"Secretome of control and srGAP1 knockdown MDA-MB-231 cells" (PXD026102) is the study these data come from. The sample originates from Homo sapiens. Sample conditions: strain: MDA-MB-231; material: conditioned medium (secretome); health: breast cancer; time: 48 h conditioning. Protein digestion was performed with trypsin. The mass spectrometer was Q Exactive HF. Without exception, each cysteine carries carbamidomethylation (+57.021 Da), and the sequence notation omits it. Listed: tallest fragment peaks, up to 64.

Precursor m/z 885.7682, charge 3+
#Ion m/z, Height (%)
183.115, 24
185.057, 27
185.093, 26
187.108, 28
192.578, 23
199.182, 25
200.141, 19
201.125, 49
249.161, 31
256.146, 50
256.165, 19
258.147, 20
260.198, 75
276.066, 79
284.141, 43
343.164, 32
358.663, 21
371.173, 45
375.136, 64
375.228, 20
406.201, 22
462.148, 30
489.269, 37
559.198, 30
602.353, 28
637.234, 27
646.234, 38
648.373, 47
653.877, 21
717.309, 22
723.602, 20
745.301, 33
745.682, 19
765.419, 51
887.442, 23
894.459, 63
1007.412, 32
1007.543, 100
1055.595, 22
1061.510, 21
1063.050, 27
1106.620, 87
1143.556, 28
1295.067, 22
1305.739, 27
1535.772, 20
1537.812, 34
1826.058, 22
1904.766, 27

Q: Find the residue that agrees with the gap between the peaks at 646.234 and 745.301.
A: The match is valine (V): gap 99.067, residue mass 99.068.

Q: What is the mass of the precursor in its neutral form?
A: Mass (neutral) 2654.283 Da, computed as (m/z − 1.00728) × 3.

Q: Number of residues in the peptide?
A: Residue count: 22.

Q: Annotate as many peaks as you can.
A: 260.198 is y2 +LK | 375.228 is y3 +D | 489.269 is y4 +N | 602.353 is y5 +L | 765.419 is y6 +Y | 894.459 is y7 +E | 1007.543 is y8 +L | 1106.620 is y9 +V | 1305.739 is y11 +AK | 1063.050 is y18^2 | 185.093 is b2 +SP | 371.173 is b3 +W | 646.234 is b5 +CD | 745.301 is b6 +V | 1007.412 is b8 +FD | 717.309 is a6 | 200.141 is int AK | 256.146 is int PW-28 | 276.066 is int CD | 284.141 is int PW | 343.164 is int LND | 375.136 is int CDV | 406.201 is int LEY | 462.148 is int WCD | 559.198 is int PWCD

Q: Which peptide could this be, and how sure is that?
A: SPWCDVFDIDDAKVLEYLNDLK
Match probability: 99%
Close rivals: none

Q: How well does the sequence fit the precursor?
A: Error in ppm: +9.5 (calculated m/z 885.7597).